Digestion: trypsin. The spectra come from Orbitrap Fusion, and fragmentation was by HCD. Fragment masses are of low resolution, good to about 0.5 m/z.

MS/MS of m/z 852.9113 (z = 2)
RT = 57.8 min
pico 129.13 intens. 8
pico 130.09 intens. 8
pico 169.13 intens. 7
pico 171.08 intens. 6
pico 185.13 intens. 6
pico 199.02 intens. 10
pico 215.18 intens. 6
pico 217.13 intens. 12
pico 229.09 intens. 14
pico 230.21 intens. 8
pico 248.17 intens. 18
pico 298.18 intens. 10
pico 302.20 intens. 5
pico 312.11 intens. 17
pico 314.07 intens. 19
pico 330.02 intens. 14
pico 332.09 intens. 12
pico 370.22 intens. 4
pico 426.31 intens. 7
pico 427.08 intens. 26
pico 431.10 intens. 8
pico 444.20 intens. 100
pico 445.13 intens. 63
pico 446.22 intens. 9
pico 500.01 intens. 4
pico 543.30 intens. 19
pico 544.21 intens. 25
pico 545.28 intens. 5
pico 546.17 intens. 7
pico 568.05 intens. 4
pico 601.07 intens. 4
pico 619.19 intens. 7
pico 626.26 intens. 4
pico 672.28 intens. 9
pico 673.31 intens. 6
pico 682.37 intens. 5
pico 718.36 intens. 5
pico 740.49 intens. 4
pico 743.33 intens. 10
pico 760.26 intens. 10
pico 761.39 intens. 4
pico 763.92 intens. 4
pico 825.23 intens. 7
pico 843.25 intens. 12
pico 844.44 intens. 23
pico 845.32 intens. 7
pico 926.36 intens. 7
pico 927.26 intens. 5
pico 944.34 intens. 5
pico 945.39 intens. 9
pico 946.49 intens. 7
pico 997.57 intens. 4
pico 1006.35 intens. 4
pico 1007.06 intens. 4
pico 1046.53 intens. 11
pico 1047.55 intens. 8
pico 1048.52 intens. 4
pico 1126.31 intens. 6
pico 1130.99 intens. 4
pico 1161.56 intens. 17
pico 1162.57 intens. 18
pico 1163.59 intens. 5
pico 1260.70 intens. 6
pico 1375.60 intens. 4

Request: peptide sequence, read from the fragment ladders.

From precursor m/z 852.9113 and charge 2+, the neutral mass comes to 1703.808 Da.

y ions, from the C-terminus, starting at water plus a proton (19.018):
y2 248.17: +229.15 = a gap that may be D + N, or K/Q + T (this step gives no order)
y4 444.20: +196.03 = a gap that may be P + V (this step gives no order)
y5 543.30: +99.10 = V
y6 672.28: +128.98 = E
y7 743.33: +71.05 = A
y8 844.44: +101.11 = T
y9 945.39: +100.95 = T
y10 1046.53: +101.14 = T
y11 1161.56: +115.03 = D
y12 1260.70: +99.14 = V
y13 1375.60: +114.90 = D
What remains between the final y ion and the whole peptide (MH+)? 329.22 = residues not identified by this step

b series, read from the N-terminus, starting from a proton (1.007):
b2 229.09: +228.08 = a gap that may be D + L/I, or E + V, or M + P, or N + N (this step gives no order)
b3 330.02: +100.93 = T
b5 544.21: +214.19 = a gap that may be D + V, or L/I + T (this step gives no order)
b7 760.26: +216.05 = a gap that may be C + L/I, or D + T, or E + S (this step gives no order)
b(n) 1162.57: +402.31 = residues not identified by this step

Sequence with mass gaps: [gap 228.08]TDVDTTTAEV[gap 196.03][gap 229.15].

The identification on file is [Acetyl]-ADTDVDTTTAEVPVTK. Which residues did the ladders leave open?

228.08 Da is [Acetyl]-AD, whose residues add up to 228.075.
196.03 Da is PV, whose residues add up to 196.121.
229.15 Da is TK, whose residues add up to 229.143.
Total: 1703.810 Da calculated, 1703.808 Da from the precursor.

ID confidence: 99%
Labelled peaks: 129.13 = y1-H2O, 229.09 = b2, 248.17 = y2, 302.20 = a3, 312.11 = b3-H2O, 330.02 = b3, 426.31 = y4-H2O, 427.08 = b4-H2O, 444.20 = y4, 543.30 = y5, 544.21 = b5, 545.28 = b5 isotope, 672.28 = y6, 743.33 = y7, 760.26 = b7, 761.39 = b7 isotope, 843.25 = b8-H2O, 844.44 = y8, 845.32 = y8 isotope, 944.34 = b9-H2O, 945.39 = y9, 946.49 = y9 isotope, 1046.53 = y10, 1047.55 = y10 isotope, 1161.56 = y11, 1162.57 = b11, 1163.59 = b11 isotope, 1260.70 = y12, 1375.60 = y13